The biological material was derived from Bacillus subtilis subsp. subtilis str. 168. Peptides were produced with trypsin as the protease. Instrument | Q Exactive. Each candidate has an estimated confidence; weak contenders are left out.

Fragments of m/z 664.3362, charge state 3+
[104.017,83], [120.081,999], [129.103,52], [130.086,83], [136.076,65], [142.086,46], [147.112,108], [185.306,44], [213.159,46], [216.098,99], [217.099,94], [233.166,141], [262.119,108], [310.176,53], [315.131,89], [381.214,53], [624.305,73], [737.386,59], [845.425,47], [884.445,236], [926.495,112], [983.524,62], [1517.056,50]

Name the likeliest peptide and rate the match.
FNTGISQLM(+15.99)VFINEAYK, 99%

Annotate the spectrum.
147.11,y1
310.18,y2
381.21,y3
624.31,y5
737.39,y6
884.45,y7
983.52,y8
262.12,b2
129.10,y1-H2O
130.09,y1-NH3
216.10,internal NT
315.13,internal NEA
120.08,imm F
136.08,imm Y